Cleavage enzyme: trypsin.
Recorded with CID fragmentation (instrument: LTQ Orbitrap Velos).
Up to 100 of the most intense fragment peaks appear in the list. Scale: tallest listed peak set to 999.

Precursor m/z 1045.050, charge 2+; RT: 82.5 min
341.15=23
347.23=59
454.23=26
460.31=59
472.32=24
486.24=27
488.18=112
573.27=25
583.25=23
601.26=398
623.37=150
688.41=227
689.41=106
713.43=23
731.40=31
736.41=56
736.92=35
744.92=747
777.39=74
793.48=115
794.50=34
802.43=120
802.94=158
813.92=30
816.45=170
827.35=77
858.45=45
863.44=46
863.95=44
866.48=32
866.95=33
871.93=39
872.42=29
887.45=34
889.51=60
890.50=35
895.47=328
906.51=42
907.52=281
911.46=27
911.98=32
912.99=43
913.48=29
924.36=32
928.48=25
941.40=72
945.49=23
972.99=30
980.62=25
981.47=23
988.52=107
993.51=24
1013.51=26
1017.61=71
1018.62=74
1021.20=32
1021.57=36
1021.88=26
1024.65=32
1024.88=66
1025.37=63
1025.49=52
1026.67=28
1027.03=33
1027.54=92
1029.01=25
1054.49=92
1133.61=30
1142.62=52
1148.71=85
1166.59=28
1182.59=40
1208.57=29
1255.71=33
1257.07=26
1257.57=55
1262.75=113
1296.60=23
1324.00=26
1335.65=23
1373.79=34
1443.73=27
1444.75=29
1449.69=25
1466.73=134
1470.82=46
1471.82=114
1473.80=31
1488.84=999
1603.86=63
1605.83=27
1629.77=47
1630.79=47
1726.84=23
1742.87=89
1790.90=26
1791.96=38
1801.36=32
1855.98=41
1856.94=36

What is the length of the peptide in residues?
Length: 18 residues.

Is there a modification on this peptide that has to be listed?
The answer is no.

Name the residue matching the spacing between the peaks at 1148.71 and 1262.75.
The spacing of 114.04 matches asparagine (N), whose residue mass is 114.04.

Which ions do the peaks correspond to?
ion	m/z
int(PEN)	341.15
y3	347.23
int(PENI)	454.23
y4	460.31
b4	486.24
int(WGED)	488.18
a5	573.27
b5-18	583.25
b5	601.26
y5	623.37
y13-17^2	736.41
y13^2	744.92
y7	793.48
y14^2	802.43
y14^2 iso1	802.94
b7	827.35
y15-17^2	858.45
b15-17^2	863.44
y15^2	866.95
b15^2	871.93
y8-18	889.51
y8-17	890.50
y16^2	895.47
y8	907.52
b8-17	924.36
b16^2	928.48
b8	941.40
y17^2	988.52
y9-18	1017.61
y9-18 iso1	1018.62
b9	1054.49
y10	1148.71
b10	1182.59
y11	1262.75
b11	1296.60
b12-18	1335.65
y12-18	1373.79
b13-17	1449.69
b13	1466.73
y13-18	1470.82
y13-17	1471.82
y13	1488.84
y14	1603.86
b14	1629.77
b15	1742.87
b16	1855.98

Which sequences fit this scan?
{"IWGEDPENIKNGIYILSK": 0.99}